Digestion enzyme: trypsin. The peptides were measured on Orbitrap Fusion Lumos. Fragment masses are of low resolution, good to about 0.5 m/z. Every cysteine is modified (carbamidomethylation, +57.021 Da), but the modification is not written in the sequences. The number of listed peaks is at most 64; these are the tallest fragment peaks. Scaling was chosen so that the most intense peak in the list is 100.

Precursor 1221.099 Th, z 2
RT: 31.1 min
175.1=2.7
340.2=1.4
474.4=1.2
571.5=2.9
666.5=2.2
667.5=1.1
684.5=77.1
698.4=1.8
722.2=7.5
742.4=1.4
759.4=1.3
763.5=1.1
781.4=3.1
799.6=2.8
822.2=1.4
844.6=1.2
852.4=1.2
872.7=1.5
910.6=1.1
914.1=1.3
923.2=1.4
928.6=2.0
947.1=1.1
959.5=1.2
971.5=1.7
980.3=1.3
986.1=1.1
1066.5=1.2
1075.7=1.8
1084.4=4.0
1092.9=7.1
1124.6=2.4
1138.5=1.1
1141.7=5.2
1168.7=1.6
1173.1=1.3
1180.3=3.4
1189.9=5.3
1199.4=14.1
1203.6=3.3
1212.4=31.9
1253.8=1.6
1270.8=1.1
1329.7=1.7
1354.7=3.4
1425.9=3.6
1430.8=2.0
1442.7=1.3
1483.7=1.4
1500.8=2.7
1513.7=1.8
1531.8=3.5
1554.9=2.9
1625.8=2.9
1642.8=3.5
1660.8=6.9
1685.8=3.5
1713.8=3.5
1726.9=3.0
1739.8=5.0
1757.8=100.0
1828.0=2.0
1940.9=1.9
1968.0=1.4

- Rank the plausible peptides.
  {"[+42.0106]-SQPQNTTAEATEGREDPILSVR": "99%"}

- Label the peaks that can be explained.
  175.1 -> y1 | 474.4 -> y4 | 666.5 -> y6-18 | 684.5 -> y6 | 698.4 -> b6 | 722.2 -> y13(2+) | 781.4 -> b7-18 | 799.6 -> y7 | 852.4 -> b8-18 | 928.6 -> y8 | 1092.9 -> y20(2+) | 1124.6 -> y10-17 | 1141.7 -> y10 | 1212.4 -> prec-18(2+) | 1354.7 -> y12-17 | 1425.9 -> y13-17 | 1513.7 -> b14 | 1554.9 -> y14-17 | 1642.8 -> b15 | 1726.9 -> y16-17 | 1739.8 -> b16-18 | 1757.8 -> b16 | 1968.0 -> b18

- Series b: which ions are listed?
  b6, b14, b15, b16 and b18.

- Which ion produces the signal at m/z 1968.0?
  Ion: b18. m/z: 1968.0. Corresponds to the first 18 residues (SQPQNTTAEATEGREDPI), charge 1+.

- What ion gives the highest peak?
  Ion: b16. m/z: 1757.8. Corresponds to the first 16 residues (SQPQNTTAEATEGRED), charge 1+.

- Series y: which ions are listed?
  y1, y4, y6, y7, y8, y10, y13 and y20.